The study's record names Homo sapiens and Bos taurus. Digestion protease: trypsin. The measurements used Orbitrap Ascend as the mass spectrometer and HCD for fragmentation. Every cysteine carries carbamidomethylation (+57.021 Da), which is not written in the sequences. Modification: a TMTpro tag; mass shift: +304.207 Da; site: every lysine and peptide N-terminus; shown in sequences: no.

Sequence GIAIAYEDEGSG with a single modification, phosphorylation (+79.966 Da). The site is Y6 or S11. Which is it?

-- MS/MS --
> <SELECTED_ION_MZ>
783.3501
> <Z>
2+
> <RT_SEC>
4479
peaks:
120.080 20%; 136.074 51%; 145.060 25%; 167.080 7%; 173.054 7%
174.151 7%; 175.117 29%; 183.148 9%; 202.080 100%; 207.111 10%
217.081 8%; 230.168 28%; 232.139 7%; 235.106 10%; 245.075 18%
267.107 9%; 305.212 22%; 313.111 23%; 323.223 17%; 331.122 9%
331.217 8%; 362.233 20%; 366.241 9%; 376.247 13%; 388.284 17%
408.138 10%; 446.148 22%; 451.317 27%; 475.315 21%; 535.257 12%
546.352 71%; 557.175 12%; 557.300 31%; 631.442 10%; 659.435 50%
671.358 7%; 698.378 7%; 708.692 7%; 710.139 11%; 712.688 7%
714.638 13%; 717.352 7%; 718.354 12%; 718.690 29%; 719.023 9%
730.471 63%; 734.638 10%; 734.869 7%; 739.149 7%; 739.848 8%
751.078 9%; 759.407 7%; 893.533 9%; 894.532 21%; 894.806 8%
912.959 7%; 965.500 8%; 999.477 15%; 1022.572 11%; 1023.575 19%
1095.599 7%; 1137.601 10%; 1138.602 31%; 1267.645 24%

The evidence from b6 at 893.533, b7 at 1022.572 and b8 at 1137.601 fits S11 and not Y6. Site assignment: S11 (GIAIAYEDEGS(+79.97)G).

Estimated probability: 99%
Peak labels:
136.074: imm(Y)
145.060: y2-H3PO4
202.080: y3-H3PO4
207.111: int. AY-CO
217.081: int. ED-CO
235.106: int. AY
245.075: int. ED
305.212: cleaved tag
331.122: y4-H3PO4
362.233: b1
408.138: int. YED
446.148: y5-H3PO4
475.315: b2
546.352: b3
631.442: a4
659.435: b4
730.471: b5
893.533: b6
1022.572: b7
1137.601: b8